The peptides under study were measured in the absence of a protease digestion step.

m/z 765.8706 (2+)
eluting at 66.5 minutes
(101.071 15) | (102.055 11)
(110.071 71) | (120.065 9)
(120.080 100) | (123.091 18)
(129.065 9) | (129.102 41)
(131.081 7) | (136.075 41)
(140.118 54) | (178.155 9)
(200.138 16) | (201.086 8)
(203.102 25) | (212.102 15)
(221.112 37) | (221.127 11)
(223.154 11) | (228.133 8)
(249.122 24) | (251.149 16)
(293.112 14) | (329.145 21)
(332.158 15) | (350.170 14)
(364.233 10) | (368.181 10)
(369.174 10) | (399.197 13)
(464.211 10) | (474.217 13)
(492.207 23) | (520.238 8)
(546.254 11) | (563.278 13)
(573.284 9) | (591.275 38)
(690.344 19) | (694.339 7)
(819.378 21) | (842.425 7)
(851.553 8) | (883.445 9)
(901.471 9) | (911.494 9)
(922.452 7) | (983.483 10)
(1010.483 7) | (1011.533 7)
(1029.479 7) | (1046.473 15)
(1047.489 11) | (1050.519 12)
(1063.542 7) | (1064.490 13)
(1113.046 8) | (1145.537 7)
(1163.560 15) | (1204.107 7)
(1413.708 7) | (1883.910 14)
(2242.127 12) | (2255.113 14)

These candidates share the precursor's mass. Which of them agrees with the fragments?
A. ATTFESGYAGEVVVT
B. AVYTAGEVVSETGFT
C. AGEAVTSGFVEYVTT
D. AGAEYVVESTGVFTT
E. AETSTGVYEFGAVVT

D fits best. Matched ions (b and y): 1 for A, 2 for B, 4 for C, 11 for D and 2 for E.

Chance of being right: 99%
Fragment assignments: y1 (120.065); y2 (221.112); y3 (368.181); b2 (129.065); b4 (329.145); b5 (492.207); b6 (591.275); b7 (690.344); b8 (819.378); b11 (1064.490); b12 (1163.560); y1-H2O (102.055); y2-H2O (203.102); y3-H2O (350.170); y7-H2O (694.339); y9-H2O (922.452); b11-H2O (1046.473); b12-H2O (1145.537); a2 (101.071); a5 (464.211); a6 (563.278); internal-AE (201.086); internal-FT-CO (221.127); internal-FT (249.122); internal-EY (293.112); immonium F (120.080); immonium Y (136.075)